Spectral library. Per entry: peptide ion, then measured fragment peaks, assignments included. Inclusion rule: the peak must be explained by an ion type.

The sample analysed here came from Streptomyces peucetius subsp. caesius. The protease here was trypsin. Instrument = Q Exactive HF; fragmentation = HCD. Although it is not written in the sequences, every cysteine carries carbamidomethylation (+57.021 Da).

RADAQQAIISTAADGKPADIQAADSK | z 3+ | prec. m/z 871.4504
```text
186.124 22% = internal GK
234.146 38% = y2
242.149 9% = internal IQ
284.126 13% = internal PAD
335.670 12% = b6^2+
343.170 9% = b3
371.185 15% = b7^2+
427.727 18% = b8^2+
484.274 10% = b9^2+
491.250 11% = y5
508.266 10% = y10^2+
542.273 9% = b5
670.335 9% = b6
732.386 13% = y7
741.363 27% = b7
826.457 8% = a8
854.448 58% = b8
967.524 31% = b9
1015.506 100% = y10
1155.614 13% = b11
1200.625 11% = y12
1226.643 12% = b12
1297.685 18% = b13
1386.695 11% = y14
1412.704 31% = b14
1457.733 9% = y15
1469.725 16% = b15
```
Confidence: secure, 99%

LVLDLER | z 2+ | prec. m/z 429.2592
```text
72.081 35% = immonium V
86.097 95% = immonium L/I
158.093 3% = y1-NH3
175.119 17% = y1
185.165 100% = a2
201.123 2% = internal LD-CO
213.160 24% = b2
229.119 4% = internal LD
243.135 2% = internal LE
287.136 3% = y2-NH3
304.162 2% = y2
342.202 2% = internal LDL
400.221 3% = y3-NH3
417.245 34% = y3
515.246 2% = y4-NH3
532.273 16% = y4
628.330 1% = y5-NH3
645.356 43% = y5
744.422 5% = y6
```
Confidence: probable, 90%
Other candidates: LVIDLER (outside chance, 5%)

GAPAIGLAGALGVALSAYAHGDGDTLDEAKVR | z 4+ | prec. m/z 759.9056
```text
226.118 61% = b3
228.134 29% = internal GVA
242.150 47% = internal AIG
282.181 38% = internal PAI
297.156 79% = b4
299.171 31% = internal GLAG
339.201 36% = internal PAIG
410.240 52% = b5
473.317 34% = y4
580.342 29% = b7
602.366 66% = y5
651.384 46% = b8
706.841 40% = y13^2+
717.388 29% = y6
892.510 94% = b11
902.924 81% = y17^2+
931.511 36% = y8
959.482 42% = y18^2+
994.985 100% = y19^2+
1073.029 88% = y21^2+
1103.574 47% = y10
1129.577 28% = y22^2+
1193.619 41% = y24^2+
1275.613 80% = y12
1412.687 42% = y13
1483.734 32% = y14
```
Confidence: probable, 90%

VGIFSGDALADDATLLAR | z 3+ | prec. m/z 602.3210
```text
157.133 11% = internal AL-CO
158.092 19% = y1-NH3
159.077 15% = internal DA-CO
171.113 16% = internal GI
175.120 71% = y1
185.128 15% = internal AL
187.071 14% = internal DA
187.145 12% = internal TL-CO
215.139 17% = internal TL
229.131 19% = y2-NH3
231.060 10% = internal DD
235.109 11% = internal FS
246.156 31% = y2
270.181 22% = b3
300.154 13% = internal DAL
302.099 16% = internal ADD
313.703 10% = y6-H2O^2+
342.215 14% = y3-NH3
359.241 59% = y3
407.156 17% = internal FSGD
472.327 62% = y4
573.374 100% = y5
644.411 71% = y6
729.354 12% = b8-H2O
747.364 17% = b8
759.440 46% = y7
856.442 12% = y8-H2O
874.468 76% = y8
945.504 52% = y9
1058.584 12% = y10
```
Confidence: secure, 99%

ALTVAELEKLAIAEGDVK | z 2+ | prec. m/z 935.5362
```text
129.103 62% = y1-H2O
130.086 28% = y1-NH3
143.118 15% = internal VA-CO
147.113 47% = y1
157.134 46% = a2
171.113 15% = internal VA
173.128 26% = internal TV-CO
185.129 58% = b2
201.088 26% = internal AE
201.123 23% = internal TV
246.182 92% = y2
268.166 100% = b3-H2O
286.176 79% = b3
300.156 14% = internal VAE
314.172 15% = internal AEL
343.195 13% = y3-H2O
367.235 50% = b4-H2O
373.136 17% = internal AEGD
385.246 15% = b4
401.206 12% = y4-NH3
418.230 46% = y4
438.272 16% = b5-H2O
456.281 13% = b5
547.273 31% = y5
567.314 39% = b6-H2O
585.327 22% = b6
618.308 66% = y6
680.398 15% = b7-H2O
698.403 14% = b7
731.391 30% = y7
743.406 17% = y14^2+
755.425 18% = b15^2+
802.432 51% = y8
843.463 18% = y16^2+
915.516 65% = y9
1043.617 52% = y10
1068.634 31% = b10
1139.661 30% = b11
1172.651 52% = y11
1285.735 48% = y12
1414.782 43% = y13
1485.812 58% = y14
1584.888 12% = y15
1624.859 15% = b16
```
Confidence: secure, 99%